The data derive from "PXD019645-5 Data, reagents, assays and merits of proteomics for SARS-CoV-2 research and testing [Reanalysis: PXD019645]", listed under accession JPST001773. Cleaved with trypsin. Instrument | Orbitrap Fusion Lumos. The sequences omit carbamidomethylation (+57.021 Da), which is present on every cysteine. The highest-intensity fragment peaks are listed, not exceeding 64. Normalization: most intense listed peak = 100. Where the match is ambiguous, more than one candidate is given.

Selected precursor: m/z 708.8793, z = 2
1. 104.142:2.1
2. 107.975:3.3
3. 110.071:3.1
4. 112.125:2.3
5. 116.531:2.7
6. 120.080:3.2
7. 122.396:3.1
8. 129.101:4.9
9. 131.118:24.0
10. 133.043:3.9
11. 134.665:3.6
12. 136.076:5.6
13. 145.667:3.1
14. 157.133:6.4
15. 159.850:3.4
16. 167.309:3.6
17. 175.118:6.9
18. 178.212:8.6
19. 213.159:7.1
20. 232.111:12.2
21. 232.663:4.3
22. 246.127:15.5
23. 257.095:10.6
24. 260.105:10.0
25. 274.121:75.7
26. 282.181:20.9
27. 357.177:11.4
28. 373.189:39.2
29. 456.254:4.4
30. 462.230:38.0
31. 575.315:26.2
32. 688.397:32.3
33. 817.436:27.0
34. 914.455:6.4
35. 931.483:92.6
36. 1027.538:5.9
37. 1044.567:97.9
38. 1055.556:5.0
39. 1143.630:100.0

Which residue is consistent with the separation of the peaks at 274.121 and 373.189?
Spacing 99.068 -> valine (V), residue mass 99.068.

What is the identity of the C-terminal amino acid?
Arginine [R].

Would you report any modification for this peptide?
No.

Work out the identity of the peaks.
y1 (175.12), y4 (462.23), y5 (575.32), y6 (688.40), y7 (817.44), y8 (931.48), y9 (1044.57), y10 (1143.63), b2 (274.12), b3 (373.19), y8-NH3 (914.46), y9-NH3 (1027.54), a2 (246.13), int. VL (213.16), int. CV-CO (232.11), int. CV (260.11), int. LNE (357.18), Imm-C(cam) (133.04)

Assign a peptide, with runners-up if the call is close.
LCVLNEILGTER [99%]

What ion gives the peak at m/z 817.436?
m/z 817.436 is y7: the last 7 residues (EILGTER), charge 1+.

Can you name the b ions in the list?
b2 and b3.

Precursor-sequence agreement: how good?
The error is -0.1 ppm relative to the theoretical m/z of 708.8794.

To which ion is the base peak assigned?
You are looking at y10 at m/z 1143.630, which corresponds to the last 10 residues (VLNEILGTER), charge 1+.